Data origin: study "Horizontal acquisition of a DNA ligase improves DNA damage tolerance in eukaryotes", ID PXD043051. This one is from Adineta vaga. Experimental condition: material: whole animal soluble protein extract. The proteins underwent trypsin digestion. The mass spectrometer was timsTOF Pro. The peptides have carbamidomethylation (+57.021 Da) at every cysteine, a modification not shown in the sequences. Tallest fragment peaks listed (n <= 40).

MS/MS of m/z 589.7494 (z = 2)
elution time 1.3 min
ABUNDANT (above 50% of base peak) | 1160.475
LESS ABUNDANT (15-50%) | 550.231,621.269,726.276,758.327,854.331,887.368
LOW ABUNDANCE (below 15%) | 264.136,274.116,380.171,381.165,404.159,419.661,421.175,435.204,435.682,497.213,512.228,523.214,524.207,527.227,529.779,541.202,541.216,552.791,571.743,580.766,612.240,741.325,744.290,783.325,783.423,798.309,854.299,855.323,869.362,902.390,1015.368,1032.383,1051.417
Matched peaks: 264.136: a2 | 274.116: b2-H2O | 421.175: b3 | 435.204: y4 | 541.202: b4-NH3 | 550.231: y5 | 612.240: b5-NH3 | 621.269: y6 | 744.290: b6 | 758.327: y7 | 798.309: b7-NH3 | 855.323: b8-NH3 | 869.362: y8-H2O | 887.368: y8 | 1015.368: b9-NH3 | 1032.383: b9
Peptide: QYEHADAGCK
Confidence in the match: near certain
Elemental formula: C48H71N15O18S | Theoretical neutral mass: 1177.4822 Da | Explained intensity: 43% | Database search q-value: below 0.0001 | Order taken from the database: Q1-Y2, A7-C9